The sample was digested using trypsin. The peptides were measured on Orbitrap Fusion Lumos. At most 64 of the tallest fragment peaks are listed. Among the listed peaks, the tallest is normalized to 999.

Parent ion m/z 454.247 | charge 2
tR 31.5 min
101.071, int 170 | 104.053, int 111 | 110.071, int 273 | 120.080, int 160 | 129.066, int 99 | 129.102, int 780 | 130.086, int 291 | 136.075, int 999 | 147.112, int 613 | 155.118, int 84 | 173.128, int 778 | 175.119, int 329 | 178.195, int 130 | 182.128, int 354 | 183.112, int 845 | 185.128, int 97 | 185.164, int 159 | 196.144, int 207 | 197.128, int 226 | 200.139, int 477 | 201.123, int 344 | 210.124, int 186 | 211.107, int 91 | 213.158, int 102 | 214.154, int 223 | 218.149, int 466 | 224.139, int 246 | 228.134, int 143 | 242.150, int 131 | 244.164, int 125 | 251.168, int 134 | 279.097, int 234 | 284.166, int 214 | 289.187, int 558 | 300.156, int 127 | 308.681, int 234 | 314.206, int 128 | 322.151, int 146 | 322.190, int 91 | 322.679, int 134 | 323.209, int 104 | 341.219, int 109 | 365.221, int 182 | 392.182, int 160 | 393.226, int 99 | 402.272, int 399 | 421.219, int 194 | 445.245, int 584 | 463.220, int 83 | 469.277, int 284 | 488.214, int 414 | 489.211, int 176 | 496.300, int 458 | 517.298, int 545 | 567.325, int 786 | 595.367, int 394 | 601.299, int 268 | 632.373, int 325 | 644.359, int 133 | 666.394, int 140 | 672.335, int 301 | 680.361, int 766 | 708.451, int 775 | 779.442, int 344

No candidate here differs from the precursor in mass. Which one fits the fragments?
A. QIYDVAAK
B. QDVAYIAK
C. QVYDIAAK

Candidate C, QVYDIAAK. A count of matched b and y ions gives 5 for A, 3 for B and 7 for C.

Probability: 99%
Peak identities:
y_1 147.11
y_2 218.15
y_3 289.19
y_4 402.27
y_5 517.30
y_6 680.36
b_2 228.13
y_1-H2O 129.10
y_1-NH3 130.09
y_2-NH3 201.12
b_2-H2O 210.12
b_2-NH3 211.11
b_4-H2O 488.21
b_5-H2O 601.30
b_6-H2O 672.34
a_1 101.07
a_2 200.14
p-H2O²⁺ 445.25
int(IA) 185.13
int(YD) 279.10
int(DIA) 300.16
int(YDI) 392.18
int(YDIA) 463.22
immonium Y 136.08
Further peaks fit a co-eluting peptide: TVLVIAHR (2+), giving y_1 175.12, b_3 314.21, y_4 496.30, y_5 595.37, y_6 708.45